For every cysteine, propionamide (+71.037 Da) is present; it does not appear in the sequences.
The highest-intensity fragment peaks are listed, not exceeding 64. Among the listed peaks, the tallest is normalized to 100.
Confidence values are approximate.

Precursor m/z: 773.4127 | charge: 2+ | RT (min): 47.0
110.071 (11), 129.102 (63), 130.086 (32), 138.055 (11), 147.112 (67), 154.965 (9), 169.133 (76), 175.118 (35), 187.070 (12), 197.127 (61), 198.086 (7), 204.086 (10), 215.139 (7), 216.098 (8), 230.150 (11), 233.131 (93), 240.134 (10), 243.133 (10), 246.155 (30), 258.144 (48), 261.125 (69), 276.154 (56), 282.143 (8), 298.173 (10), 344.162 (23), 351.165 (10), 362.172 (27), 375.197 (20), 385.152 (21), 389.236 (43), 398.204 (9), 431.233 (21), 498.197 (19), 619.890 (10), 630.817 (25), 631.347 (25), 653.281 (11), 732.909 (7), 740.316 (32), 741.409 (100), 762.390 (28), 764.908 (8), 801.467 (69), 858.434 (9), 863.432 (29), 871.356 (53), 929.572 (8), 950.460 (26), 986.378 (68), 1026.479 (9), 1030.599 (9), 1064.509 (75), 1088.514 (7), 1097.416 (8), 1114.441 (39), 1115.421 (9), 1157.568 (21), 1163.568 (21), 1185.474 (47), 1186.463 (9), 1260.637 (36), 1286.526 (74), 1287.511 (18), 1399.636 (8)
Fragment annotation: y1 +K at 147.112; y2 +E at 276.154; y3 +I at 389.236; y7 at 801.467; y8 +K at 929.572; y9 +T at 1030.599; b3 +[-17.0265]-QVA at 282.143; b11 at 1157.568; y1-H2O at 129.102; y1-NH3 at 130.086; y2-H2O at 258.144; b4-H2O at 351.165; b5-H2O at 498.197; b10-H2O at 1026.479; parent-CH4SO++ at 741.409; parent-NH3++ at 764.908
Matches:
#1 [-17.0265]-QVASM[+15.9949]TKPTTIIEK	very strong
Modified residues: cyclisation to pyroglutamate on the N-terminus and oxidation on M5; Precursor error: -0.7 ppm; Explained intensity: 31%; Backbone bonds with an ion: 7 of 13; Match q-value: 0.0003; Protein match: Fatty acid-binding protein, heart (FABP3, P05413); Location: 32-45; Species: Homo sapiens
Looks chimeric with: M[+15.9949]LTAQDMSYDEAR, 2+, precursor 773.83. Ions: y1 at 175.118; y2 at 246.155; b2 at 261.125; b3 at 362.172; y3 at 375.197; y5 at 653.281; y6 at 740.316; y7 at 871.356; y8 at 986.378; y9 at 1114.441; y10 at 1185.474; y11 at 1286.526

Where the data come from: The sample comes from Homo sapiens. Recorded for this sample: material: brain tissue, Brodmann area 39; extract: sarkosyl-insoluble fraction; clinical group: corticobasal degeneration. Proteolytic enzyme: trypsin. Acquisition: HCD on Q Exactive HF.